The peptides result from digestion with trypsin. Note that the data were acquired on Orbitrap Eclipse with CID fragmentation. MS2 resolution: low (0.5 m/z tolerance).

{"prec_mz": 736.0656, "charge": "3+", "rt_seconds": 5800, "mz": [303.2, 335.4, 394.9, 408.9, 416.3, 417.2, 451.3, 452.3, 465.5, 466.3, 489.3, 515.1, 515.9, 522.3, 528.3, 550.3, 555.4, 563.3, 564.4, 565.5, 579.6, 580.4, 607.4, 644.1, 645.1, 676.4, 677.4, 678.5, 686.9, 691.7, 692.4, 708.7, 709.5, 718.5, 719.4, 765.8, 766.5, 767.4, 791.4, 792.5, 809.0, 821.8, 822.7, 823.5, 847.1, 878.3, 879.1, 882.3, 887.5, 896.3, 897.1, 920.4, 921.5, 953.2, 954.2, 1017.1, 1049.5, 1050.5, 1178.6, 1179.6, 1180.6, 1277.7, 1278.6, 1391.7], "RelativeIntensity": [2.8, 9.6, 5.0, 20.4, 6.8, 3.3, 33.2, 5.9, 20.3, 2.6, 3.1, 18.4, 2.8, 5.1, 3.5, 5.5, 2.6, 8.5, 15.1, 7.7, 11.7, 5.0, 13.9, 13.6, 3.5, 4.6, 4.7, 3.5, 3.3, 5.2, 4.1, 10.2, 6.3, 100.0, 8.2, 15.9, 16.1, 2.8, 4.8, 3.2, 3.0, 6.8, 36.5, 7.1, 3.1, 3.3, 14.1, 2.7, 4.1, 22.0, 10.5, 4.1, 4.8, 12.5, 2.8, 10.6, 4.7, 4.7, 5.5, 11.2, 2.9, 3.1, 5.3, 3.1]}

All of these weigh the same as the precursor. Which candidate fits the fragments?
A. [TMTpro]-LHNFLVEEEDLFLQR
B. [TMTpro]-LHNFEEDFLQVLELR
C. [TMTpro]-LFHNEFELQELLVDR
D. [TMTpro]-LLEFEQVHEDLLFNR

Answer A: [TMTpro]-LHNFLVEEEDLFLQR.

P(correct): 99%
Annotated peaks: 303.2 -> y2, 416.3 -> y3, 563.3 -> y4, 676.4 -> y5, 791.4 -> y6, 920.4 -> y7, 1049.5 -> y8, 1178.6 -> y9, 1277.7 -> y10, 555.4 -> b2, 335.4 -> b3++, 408.9 -> b4++, 465.5 -> b5++, 515.1 -> b6++, 579.6 -> b7++, 644.1 -> b8++, 708.7 -> b9++, 765.8 -> b10++, 822.7 -> b11++, 896.3 -> b12++